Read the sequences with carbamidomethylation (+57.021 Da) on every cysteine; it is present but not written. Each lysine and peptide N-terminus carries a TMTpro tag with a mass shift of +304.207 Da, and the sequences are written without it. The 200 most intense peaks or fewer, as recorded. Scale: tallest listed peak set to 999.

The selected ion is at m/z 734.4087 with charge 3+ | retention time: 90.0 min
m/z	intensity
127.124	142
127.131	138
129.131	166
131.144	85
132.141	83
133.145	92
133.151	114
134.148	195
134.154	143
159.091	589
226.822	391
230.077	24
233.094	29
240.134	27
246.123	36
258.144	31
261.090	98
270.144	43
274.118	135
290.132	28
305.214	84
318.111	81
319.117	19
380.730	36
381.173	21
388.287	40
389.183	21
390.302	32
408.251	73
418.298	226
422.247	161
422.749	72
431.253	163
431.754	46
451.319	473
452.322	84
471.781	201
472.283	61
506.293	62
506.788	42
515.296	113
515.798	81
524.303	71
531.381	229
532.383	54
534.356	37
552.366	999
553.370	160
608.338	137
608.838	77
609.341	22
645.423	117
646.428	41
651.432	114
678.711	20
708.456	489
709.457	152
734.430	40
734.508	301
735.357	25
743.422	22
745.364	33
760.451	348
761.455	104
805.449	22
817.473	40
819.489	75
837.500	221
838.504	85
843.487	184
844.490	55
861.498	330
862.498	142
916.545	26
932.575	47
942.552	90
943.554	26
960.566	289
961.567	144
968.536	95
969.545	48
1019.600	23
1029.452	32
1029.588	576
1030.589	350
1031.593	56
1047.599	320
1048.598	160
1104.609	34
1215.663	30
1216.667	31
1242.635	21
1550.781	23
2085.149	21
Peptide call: LINDTVSWMEGVTK
Probability correct: 0.99
Monoisotopic mass: 2200.2059 Da; Intensity explained: 78%; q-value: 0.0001; From protein: Membrane protein necessary for nodulation/competitiveness (nfeD, Q6MKS8); Residues: 136-149; Order not fixed by the main ion series: none
Matched peaks: 451.32 is y1+, 552.37 is y2+, 651.43 is y3+, 708.46 is y4+, 837.50 is y5+, 968.54 is y6+, 418.30 is b1+, 531.38 is b2+, 645.42 is b3+, 760.45 is b4+, 861.50 is b5+, 960.57 is b6+, 1047.60 is b7+, 1550.78 is b11+, 534.36 is y2-H2O+, 819.49 is y5-H2O+, 743.42 is b4-NH3+, 843.49 is b5-H2O+, 942.55 is b6-H2O+, 1029.59 is b7-H2O+, 1215.66 is b8-H2O+, 390.30 is a1+, 932.58 is a6+, 1019.60 is a7+, 230.08 is int ND, 233.09 is int ME-CO, 240.13 is int GVT-H2O, 246.12 is int SW-CO, 258.14 is int GVT, 261.09 is int ME, 274.12 is int SW, 318.11 is int MEG, 159.09 is imm W, 305.21 is whole tag, 127.12 is reporter, 127.13 is reporter, 129.13 is reporter, 131.14 is reporter, 132.14 is reporter, 133.15 is reporter, 133.15 is reporter, 134.15 is reporter, 134.15 is reporter, 319.12 is int MEG 13C, 452.32 is y1+ 13C, 532.38 is b2+ 13C, 553.37 is y2+ 13C, 646.43 is b3+ 13C, 709.46 is y4+ 13C, 761.46 is b4+ 13C, 838.50 is y5+ 13C, 844.49 is b5-H2O+ 13C, 862.50 is b5+ 13C, 943.55 is b6-H2O+ 13C, 961.57 is b6+ 13C, 969.55 is y6+ 13C, 1030.59 is b7-H2O+ 13C, 1031.59 is b7-H2O+ 13C2, 1048.60 is b7+ 13C, 1216.67 is b8-H2O+ 13C

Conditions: The sample was prepared from Bdellovibrio bacteriovorus HD100. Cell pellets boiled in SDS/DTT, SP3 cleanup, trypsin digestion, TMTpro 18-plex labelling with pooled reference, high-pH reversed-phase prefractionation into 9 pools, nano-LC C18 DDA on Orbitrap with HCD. Recorded for this sample: strain: HD100 and K-12 MG1655; material: cell pellet; genotype: wild type; medium: Ca/HEPES buffer. The protein sample was treated with trypsin for digestion. Acquired on Orbitrap Fusion Lumos.